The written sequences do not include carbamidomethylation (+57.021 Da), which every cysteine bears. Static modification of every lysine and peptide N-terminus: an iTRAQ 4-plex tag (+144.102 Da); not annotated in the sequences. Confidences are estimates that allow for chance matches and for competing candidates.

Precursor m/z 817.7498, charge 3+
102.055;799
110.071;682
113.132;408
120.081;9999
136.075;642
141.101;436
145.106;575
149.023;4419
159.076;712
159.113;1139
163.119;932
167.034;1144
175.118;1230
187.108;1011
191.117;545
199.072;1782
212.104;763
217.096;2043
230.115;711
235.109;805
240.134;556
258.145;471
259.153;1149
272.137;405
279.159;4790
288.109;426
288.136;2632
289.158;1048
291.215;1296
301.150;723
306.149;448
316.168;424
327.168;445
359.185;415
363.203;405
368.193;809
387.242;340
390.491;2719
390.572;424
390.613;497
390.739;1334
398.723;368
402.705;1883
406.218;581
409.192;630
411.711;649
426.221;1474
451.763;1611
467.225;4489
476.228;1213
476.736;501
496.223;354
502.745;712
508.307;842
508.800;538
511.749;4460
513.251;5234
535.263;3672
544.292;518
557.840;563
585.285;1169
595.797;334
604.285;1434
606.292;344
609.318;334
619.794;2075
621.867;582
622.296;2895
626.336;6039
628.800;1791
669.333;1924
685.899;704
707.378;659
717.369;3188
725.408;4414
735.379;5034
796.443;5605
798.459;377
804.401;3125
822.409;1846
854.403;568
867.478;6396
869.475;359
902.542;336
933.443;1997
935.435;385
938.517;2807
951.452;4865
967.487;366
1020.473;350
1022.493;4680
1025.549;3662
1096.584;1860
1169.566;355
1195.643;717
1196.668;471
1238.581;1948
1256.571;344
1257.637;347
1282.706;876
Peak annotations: 175.118 (y1 +R); 289.158 (y2 +N); 426.221 (y3 +H); 513.251 (y4 +S); 626.336 (y5 +L); 725.408 (y6 +V); 363.203 (y6²⁺); 796.443 (y7 +A); 398.723 (y7²⁺); 867.478 (y8 +A); 938.517 (y9 +A); 1025.549 (y10 +S); 1096.584 (y11 +A); 1195.643 (y12 +V); 259.153 (b1 +N); 406.218 (b2 +F); 535.263 (b3 +E); 622.296 (b4 +S); 735.379 (b5 +L); 822.409 (b6 +S); 951.452 (b7 +E); 1022.493 (b8 +A); 1169.566 (b9 +F); 272.137 (y2-NH3); 409.192 (y3-NH3); 496.223 (y4-NH3); 609.318 (y5-NH3); 604.285 (b4-H2O); 717.369 (b5-H2O); 804.401 (b6-H2O); 933.443 (b7-H2O); 1238.581 (b10-H2O); 159.076 (int AS); 159.113 (int SV-CO); 187.108 (int SV); 212.104 (int ASA-H2O); 217.096 (int FS-H2O); 230.115 (int ASA); 235.109 (int FS); 240.134 (int SVA-H2O); 258.145 (int SVA); 301.150 (int ASAA); 102.055 (imm. E); 110.071 (imm. H); 120.081 (imm. F)
Sequences that fit:
  NFESLSEAFSVASAAAVLSHNR: 0.99
Monoisotopic mass: 2450.2312 Da; Explained intensity: 62%; Bond coverage: 21 of 21; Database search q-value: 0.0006; Protein match: Dolichyl-diphosphooligosaccharide--protein glycosyltransferase subunit 2 (RPN2, P04844); Species: Homo sapiens; Precursor neutral mass: 2450.228 Da

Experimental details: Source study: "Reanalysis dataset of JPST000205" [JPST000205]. organism=Homo sapiens. Experimental condition: strain: HCT116; material: cells; health: colorectal cancer; itraq mix: metastatic clone (116, 117) vs non-metastatic parent clone (114, 115). Cleavage enzyme: trypsin. The peptides were measured on LTQ Orbitrap Velos.